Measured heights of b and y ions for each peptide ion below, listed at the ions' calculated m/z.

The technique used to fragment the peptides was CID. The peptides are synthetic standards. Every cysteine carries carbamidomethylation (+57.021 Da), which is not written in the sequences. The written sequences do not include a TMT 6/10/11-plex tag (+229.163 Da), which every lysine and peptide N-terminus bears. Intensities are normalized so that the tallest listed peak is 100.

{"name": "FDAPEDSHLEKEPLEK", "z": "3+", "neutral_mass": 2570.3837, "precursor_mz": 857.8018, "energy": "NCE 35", "peaks": [[358.231, 1, "y(4)++"], [376.276, 17, "y(1)"], [377.239, 7, "b(1)"], [492.266, 51, "b(2)"], [505.318, 6, "y(2)"], [563.303, 13, "b(3)"], [564.762, 5, "b(8)++"], [601.381, 25, "y(6)++"], [618.402, 3, "y(3)"], [621.304, 3, "b(9)++"], [660.355, 2, "b(4)"], [665.903, 9, "y(7)++"], [685.825, 5, "b(10)++"], [715.455, 57, "y(4)"], [722.445, 14, "y(8)++"], [789.398, 7, "b(5)"], [790.974, 10, "y(9)++"], [834.490, 100, "y(10)++"], [844.498, 8, "y(5)"], [864.454, 6, "b(11)++"], [892.004, 11, "y(11)++"], [904.425, 45, "b(6)"], [928.975, 59, "b(12)++"], [956.525, 5, "y(12)++"], [977.502, 2, "b(13)++"], [991.457, 5, "b(7)"], [1005.051, 28, "y(13)++"], [1034.044, 7, "b(14)++"], [1040.570, 69, "y(14)++"], [1098.083, 20, "y(15)++"], [1128.516, 6, "b(8)"], [1201.756, 9, "y(6)"], [1241.600, 4, "b(9)"], [1330.798, 4, "y(7)"], [1370.643, 8, "b(10)"], [1443.882, 1, "y(8)"]]}

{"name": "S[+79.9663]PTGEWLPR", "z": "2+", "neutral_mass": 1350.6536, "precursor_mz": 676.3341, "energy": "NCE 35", "peaks": [[272.172, 12, "y(2)"], [385.256, 7, "y(3)"], [397.169, 49, "b(1)"], [571.335, 37, "y(4)"], [652.290, 5, "b(4)"], [700.378, 4, "y(5)"], [757.399, 12, "y(6)"], [781.333, 23, "b(5)"], [858.447, 1, "y(7)"], [955.500, 100, "y(8)"], [967.412, 8, "b(6)"], [1080.496, 25, "b(7)"], [1177.549, 1, "b(8)"]]}

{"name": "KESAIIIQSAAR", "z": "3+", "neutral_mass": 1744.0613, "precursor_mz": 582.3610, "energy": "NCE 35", "peaks": [[175.119, 4, "y(1)"], [294.218, 6, "b(1)++"], [317.193, 2, "y(3)"], [358.739, 31, "b(2)++"], [402.255, 24, "b(3)++"], [404.225, 12, "y(4)"], [437.774, 53, "b(4)++"], [471.790, 4, "y(9)++"], [494.316, 100, "b(5)++"], [515.306, 7, "y(10)++"], [532.284, 21, "y(5)"], [550.858, 73, "b(6)++"], [607.400, 47, "b(7)++"], [645.368, 39, "y(6)"], [671.429, 34, "b(8)++"], [714.945, 17, "b(9)++"], [716.471, 2, "b(2)"], [750.464, 6, "b(10)++"], [758.452, 52, "y(7)"], [785.982, 21, "b(11)++"], [803.503, 1, "b(3)"], [871.536, 17, "y(8)"], [874.540, 6, "b(4)"], [942.573, 8, "y(9)"], [987.624, 7, "b(5)"], [1029.605, 12, "y(10)"], [1100.708, 6, "b(6)"], [1158.648, 6, "y(11)"], [1213.792, 3, "b(7)"]]}

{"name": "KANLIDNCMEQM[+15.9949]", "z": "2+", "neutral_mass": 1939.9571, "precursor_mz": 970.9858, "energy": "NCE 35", "peaks": [[557.355, 50, "b(6)++"], [587.428, 17, "b(1)"], [614.377, 8, "b(7)++"], [658.465, 8, "b(2)"], [694.392, 29, "b(8)++"], [714.226, 8, "y(5)"], [759.912, 21, "b(9)++"], [772.508, 12, "b(3)"], [824.434, 50, "b(10)++"], [828.268, 17, "y(6)"], [885.592, 25, "b(4)"], [888.463, 79, "b(11)++"], [943.295, 4, "y(7)"], [998.676, 42, "b(5)"], [1113.703, 100, "b(6)"], [1227.746, 12, "b(7)"], [1387.777, 8, "b(8)"], [1518.817, 8, "b(9)"], [1647.860, 12, "b(10)"]]}

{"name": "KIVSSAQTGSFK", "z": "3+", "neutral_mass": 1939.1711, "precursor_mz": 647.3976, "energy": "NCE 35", "peaks": [[294.218, 5, "b(1)++"], [350.760, 10, "b(2)++"], [376.276, 21, "y(1)"], [384.726, 1, "y(5)++"], [400.294, 14, "b(3)++"], [443.810, 11, "b(4)++"], [448.756, 1, "y(6)++"], [487.326, 12, "b(5)++"], [523.344, 57, "y(2)"], [587.428, 100, "b(1)"], [610.376, 18, "y(3)"], [620.840, 6, "y(10)++"], [637.398, 35, "b(8)++"], [665.908, 13, "b(9)++"], [667.398, 44, "y(4)"], [700.512, 9, "b(2)"], [709.424, 14, "b(10)++"], [768.445, 38, "y(5)"], [782.959, 6, "b(11)++"], [799.581, 5, "b(3)"], [886.613, 3, "b(4)"], [896.504, 10, "y(6)"], [967.541, 4, "y(7)"], [973.645, 2, "b(5)"], [1044.682, 7, "b(6)"], [1054.573, 3, "y(8)"], [1141.605, 5, "y(9)"], [1172.740, 3, "b(7)"]]}

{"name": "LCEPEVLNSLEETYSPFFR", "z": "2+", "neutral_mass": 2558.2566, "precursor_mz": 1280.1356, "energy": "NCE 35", "peaks": [[503.285, 28, "b(2)"], [566.309, 22, "y(4)"], [632.328, 96, "b(3)"], [653.341, 20, "y(5)"], [729.380, 6, "b(4)"], [816.404, 13, "y(6)"], [858.423, 58, "b(5)"], [917.452, 45, "y(7)"], [957.491, 48, "b(6)"], [964.475, 3, "y(16)++"], [1028.997, 5, "y(17)++"], [1046.494, 39, "y(8)"], [1070.575, 32, "b(7)"], [1175.537, 23, "y(9)"], [1184.618, 29, "b(8)"], [1288.621, 7, "y(10)"], [1375.653, 27, "y(11)"], [1384.734, 14, "b(10)"], [1489.696, 41, "y(12)"], [1513.777, 27, "b(11)"], [1602.780, 47, "y(13)"], [1642.820, 30, "b(12)"], [1701.848, 31, "y(14)"], [1743.867, 10, "b(13)"], [1830.891, 5, "y(15)"], [1906.931, 8, "b(14)"], [1927.944, 100, "y(16)"], [1993.963, 14, "b(15)"]]}

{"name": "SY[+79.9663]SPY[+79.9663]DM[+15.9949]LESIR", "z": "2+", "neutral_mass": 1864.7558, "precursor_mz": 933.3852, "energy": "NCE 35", "peaks": [[288.203, 6, "y(2)"], [317.202, 13, "b(1)"], [375.235, 39, "y(3)"], [440.216, 2, "y(7)++"], [504.278, 27, "y(4)"], [560.232, 49, "b(2)"], [561.730, 14, "y(8)++"], [610.257, 5, "y(9)++"], [617.362, 29, "y(5)"], [647.264, 57, "b(3)"], [653.773, 8, "y(10)++"], [744.317, 17, "b(4)"], [764.397, 65, "y(6)"], [775.288, 16, "y(11)++"], [879.424, 61, "y(7)"], [987.346, 24, "b(5)"], [1102.373, 100, "b(6)"], [1122.454, 11, "y(8)"], [1219.506, 43, "y(9)"], [1249.409, 14, "b(7)"], [1306.538, 34, "y(10)"], [1362.493, 10, "b(8)"], [1491.535, 38, "b(9)"], [1549.568, 8, "y(11)"], [1578.567, 3, "b(10)"], [1691.651, 10, "b(11)"]]}

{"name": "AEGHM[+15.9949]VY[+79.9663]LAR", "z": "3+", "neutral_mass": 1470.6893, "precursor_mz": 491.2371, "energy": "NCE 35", "peaks": [[175.119, 10, "y(1)"], [246.156, 6, "y(2)"], [301.207, 7, "b(1)"], [301.639, 1, "y(4)++"], [312.669, 93, "b(4)++"], [351.173, 9, "y(5)++"], [359.240, 11, "y(3)"], [386.186, 100, "b(5)++"], [424.690, 53, "y(6)++"], [430.250, 52, "b(2)"], [435.721, 30, "b(6)++"], [487.271, 13, "b(3)"], [521.731, 70, "y(8)++"], [557.236, 20, "b(7)++"], [586.252, 2, "y(9)++"], [602.270, 50, "y(4)"], [613.778, 18, "b(8)++"], [624.330, 49, "b(4)"], [649.296, 17, "b(9)++"], [701.338, 65, "y(5)"], [771.366, 3, "b(5)"], [848.374, 18, "y(6)"]]}

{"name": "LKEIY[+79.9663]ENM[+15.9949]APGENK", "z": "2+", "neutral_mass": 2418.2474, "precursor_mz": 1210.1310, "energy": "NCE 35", "peaks": [[376.276, 27, "y(1)"], [490.319, 16, "y(2)"], [553.279, 1, "y(8)++"], [617.800, 1, "y(9)++"], [619.361, 7, "y(3)"], [676.383, 5, "y(4)"], [700.512, 17, "b(2)"], [714.881, 2, "b(7)++"], [773.435, 100, "y(5)"], [795.857, 2, "y(11)++"], [823.917, 2, "b(9)++"], [829.555, 25, "b(3)"], [844.473, 25, "y(6)"], [860.379, 4, "y(12)++"], [872.443, 6, "b(10)++"], [900.954, 2, "b(11)++"], [942.639, 13, "b(4)"], [991.508, 11, "y(7)"], [1022.497, 4, "b(13)++"], [1039.007, 12, "y(13)++"], [1105.551, 23, "y(8)"], [1185.668, 11, "b(5)"], [1234.594, 9, "y(9)"], [1314.711, 27, "b(6)"], [1428.754, 16, "b(7)"], [1477.623, 7, "y(10)"], [1575.789, 11, "b(8)"], [1590.707, 6, "y(11)"], [1646.827, 47, "b(9)"], [1719.750, 1, "y(12)"], [1743.879, 1, "b(10)"], [1800.901, 2, "b(11)"], [1929.943, 11, "b(12)"]]}

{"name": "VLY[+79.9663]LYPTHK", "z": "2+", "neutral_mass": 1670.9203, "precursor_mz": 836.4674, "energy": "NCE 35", "peaks": [[329.239, 28, "b(1)"], [376.276, 45, "y(1)"], [442.323, 20, "b(2)"], [513.335, 25, "y(2)"], [614.382, 4, "y(3)"], [648.833, 2, "b(8)++"], [672.352, 10, "y(8)++"], [685.352, 21, "b(3)"], [711.435, 100, "y(4)"], [798.436, 51, "b(4)"], [874.498, 30, "y(5)"], [961.500, 72, "b(5)"], [987.582, 18, "y(6)"], [1058.552, 2, "b(6)"], [1159.600, 3, "b(7)"], [1230.612, 10, "y(7)"], [1296.659, 16, "b(8)"], [1343.696, 25, "y(8)"]]}

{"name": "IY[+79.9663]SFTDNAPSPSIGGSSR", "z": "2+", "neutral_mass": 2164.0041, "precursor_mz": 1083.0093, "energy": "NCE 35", "peaks": [[343.254, 6, "b(1)"], [349.183, 1, "y(3)"], [406.204, 2, "y(4)"], [463.226, 13, "y(5)"], [576.310, 5, "y(6)"], [586.284, 7, "b(2)"], [663.342, 3, "y(7)"], [673.316, 4, "b(3)"], [760.395, 45, "y(8)"], [790.371, 1, "y(16)++"], [820.384, 10, "b(4)"], [847.427, 5, "y(9)"], [921.432, 3, "b(5)"], [944.480, 82, "y(10)"], [1015.517, 30, "y(11)"], [1036.459, 100, "b(6)"], [1129.560, 97, "y(12)"], [1150.502, 28, "b(7)"], [1221.539, 57, "b(8)"], [1244.587, 12, "y(13)"], [1318.592, 3, "b(9)"], [1345.634, 9, "y(14)"], [1405.624, 5, "b(10)"], [1492.703, 5, "y(15)"], [1502.677, 2, "b(11)"], [1579.735, 8, "y(16)"], [1702.793, 2, "b(13)"], [1759.814, 2, "b(14)"], [1816.836, 2, "b(15)"], [1822.764, 7, "y(17)"], [1990.900, 2, "b(17)"]]}

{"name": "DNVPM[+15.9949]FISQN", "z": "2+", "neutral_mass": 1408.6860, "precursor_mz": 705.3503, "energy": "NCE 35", "peaks": [[261.119, 3, "y(2)"], [345.197, 3, "b(1)"], [348.151, 25, "y(3)"], [459.240, 8, "b(2)"], [461.235, 7, "y(4)"], [558.308, 100, "b(3)"], [608.304, 9, "y(5)"], [655.361, 22, "b(4)"], [755.339, 2, "y(6)"], [802.397, 11, "b(5)"], [852.392, 63, "y(7)"], [949.465, 15, "b(6)"], [951.460, 2, "y(8)"], [1062.549, 85, "b(7)"], [1065.503, 2, "y(9)"], [1149.581, 9, "b(8)"]]}

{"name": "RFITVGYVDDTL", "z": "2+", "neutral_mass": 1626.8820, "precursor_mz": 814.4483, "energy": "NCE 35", "peaks": [[386.271, 1, "b(1)"], [452.284, 2, "b(6)++"], [533.816, 8, "b(7)++"], [583.350, 8, "b(8)++"], [640.864, 53, "b(9)++"], [646.424, 4, "b(3)"], [698.377, 100, "b(10)++"], [725.335, 1, "y(6)"], [747.471, 2, "b(4)"], [748.901, 15, "b(11)++"], [782.357, 19, "y(7)"], [846.540, 4, "b(5)"], [903.561, 3, "b(6)"], [1066.625, 5, "b(7)"], [1165.693, 3, "b(8)"], [1280.720, 1, "b(9)"], [1395.747, 1, "b(10)"]]}

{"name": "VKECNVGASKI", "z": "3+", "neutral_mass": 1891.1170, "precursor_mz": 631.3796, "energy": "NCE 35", "peaks": [[329.239, 7, "b(1)"], [343.752, 4, "b(2)++"], [408.273, 22, "b(3)++"], [488.289, 13, "b(4)++"], [489.360, 9, "y(2)"], [545.310, 100, "b(5)++"], [576.392, 20, "y(3)"], [594.844, 49, "b(6)++"], [623.355, 17, "b(7)++"], [647.429, 12, "y(4)"], [658.873, 27, "b(8)++"], [686.497, 3, "b(2)"], [702.389, 8, "b(9)++"], [704.450, 78, "y(5)"], [782.450, 17, "y(10)++"], [803.519, 20, "y(6)"], [815.539, 2, "b(3)"], [917.562, 8, "y(7)"], [1077.592, 7, "y(8)"], [1089.613, 3, "b(5)"], [1188.681, 2, "b(6)"], [1206.635, 2, "y(9)"], [1316.740, 1, "b(8)"]]}